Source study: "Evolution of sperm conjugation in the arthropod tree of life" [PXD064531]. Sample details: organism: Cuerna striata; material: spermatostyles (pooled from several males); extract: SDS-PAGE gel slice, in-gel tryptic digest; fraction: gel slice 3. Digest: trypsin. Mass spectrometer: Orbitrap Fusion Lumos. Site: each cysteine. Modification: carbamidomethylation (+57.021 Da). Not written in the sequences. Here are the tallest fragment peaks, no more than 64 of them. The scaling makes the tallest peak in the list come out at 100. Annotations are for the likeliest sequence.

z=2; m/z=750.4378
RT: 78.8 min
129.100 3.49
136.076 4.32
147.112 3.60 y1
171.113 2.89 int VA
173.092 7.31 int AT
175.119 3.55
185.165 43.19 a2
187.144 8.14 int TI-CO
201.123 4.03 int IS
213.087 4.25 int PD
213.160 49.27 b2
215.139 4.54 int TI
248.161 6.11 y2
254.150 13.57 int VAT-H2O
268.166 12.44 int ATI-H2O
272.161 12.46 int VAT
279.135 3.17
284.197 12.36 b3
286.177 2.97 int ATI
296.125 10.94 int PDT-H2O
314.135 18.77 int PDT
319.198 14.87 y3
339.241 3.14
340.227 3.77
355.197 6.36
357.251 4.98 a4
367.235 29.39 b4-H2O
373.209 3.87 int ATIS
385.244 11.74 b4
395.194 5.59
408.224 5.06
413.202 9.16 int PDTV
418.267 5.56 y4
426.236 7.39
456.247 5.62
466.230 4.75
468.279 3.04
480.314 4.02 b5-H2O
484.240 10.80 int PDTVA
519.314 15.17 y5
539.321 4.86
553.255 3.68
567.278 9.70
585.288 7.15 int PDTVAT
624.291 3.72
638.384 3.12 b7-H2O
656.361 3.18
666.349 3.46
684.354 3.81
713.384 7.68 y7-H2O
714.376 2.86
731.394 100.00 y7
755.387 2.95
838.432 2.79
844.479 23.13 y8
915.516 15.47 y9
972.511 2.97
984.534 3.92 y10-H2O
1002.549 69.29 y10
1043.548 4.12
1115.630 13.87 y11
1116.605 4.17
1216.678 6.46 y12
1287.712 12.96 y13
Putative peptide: LVATISALPDTVATK (confidence 99%)
Modified residues: none; Monoisotopic mass: 1498.8607 Da; Bond coverage: 12 of 14; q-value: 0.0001